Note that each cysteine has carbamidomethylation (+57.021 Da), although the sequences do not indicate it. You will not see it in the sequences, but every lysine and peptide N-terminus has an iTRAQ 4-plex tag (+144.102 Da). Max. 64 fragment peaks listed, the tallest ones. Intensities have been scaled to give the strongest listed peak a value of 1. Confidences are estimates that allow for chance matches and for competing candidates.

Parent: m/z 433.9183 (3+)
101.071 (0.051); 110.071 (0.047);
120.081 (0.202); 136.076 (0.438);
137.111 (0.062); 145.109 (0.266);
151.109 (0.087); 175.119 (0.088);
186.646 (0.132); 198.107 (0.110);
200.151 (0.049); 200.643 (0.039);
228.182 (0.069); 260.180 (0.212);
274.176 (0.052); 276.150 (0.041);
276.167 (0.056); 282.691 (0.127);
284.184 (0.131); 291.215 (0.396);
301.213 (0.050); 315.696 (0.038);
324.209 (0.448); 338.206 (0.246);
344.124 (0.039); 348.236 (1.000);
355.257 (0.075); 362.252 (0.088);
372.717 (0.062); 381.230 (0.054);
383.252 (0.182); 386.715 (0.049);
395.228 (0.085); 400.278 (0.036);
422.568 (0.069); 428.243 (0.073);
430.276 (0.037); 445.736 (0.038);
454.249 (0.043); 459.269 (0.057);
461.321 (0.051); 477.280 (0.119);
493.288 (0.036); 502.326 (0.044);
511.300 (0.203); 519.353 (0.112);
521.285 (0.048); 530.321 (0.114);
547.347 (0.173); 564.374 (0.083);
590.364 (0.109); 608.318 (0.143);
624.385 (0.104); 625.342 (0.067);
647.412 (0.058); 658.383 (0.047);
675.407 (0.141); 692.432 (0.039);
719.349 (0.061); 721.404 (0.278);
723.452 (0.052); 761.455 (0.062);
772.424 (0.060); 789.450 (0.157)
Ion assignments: y1 (291.215) | y2 (348.236) | y3 (511.300) | y4 (625.342) | b1 (301.213) | b1 2+ (151.109) | b2 (400.278) | b2 2+ (200.643) | b3 (547.347) | b3 2+ (274.176) | b4 (675.407) | b4 2+ (338.206) | b5 (789.450) | b5 2+ (395.228) | y3-H2O (493.288) | y4-NH3 (608.318) | b2-NH3 (383.252) | b3-NH3 (530.321) | b4-NH3 (658.383) | b5-NH3 (772.424) | b5-NH3 2+ (386.715) | a3 (519.353) | a4 (647.412) | a5 (761.455) | precursor-NH3 3+ (428.243) | imm. Q (101.071) | imm. F (120.081) | imm. Y (136.076) | intact tag (145.109)
Rank 1: RVFQNYGK
Confidence in the match: very strong
Runners-up: none close
Modified residues: only the fixed ones | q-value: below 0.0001 | Taxon: Mus musculus | Measured neutral mass: 1298.733 Da | Stretches of unproven order: none

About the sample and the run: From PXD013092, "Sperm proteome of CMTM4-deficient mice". Sample organism: Mus musculus. Recorded for this sample: material: sperm; itraq mix: Cmtm4 knockout and wild type. Protein cleavage by trypsin. These spectra were measured on Q Exactive.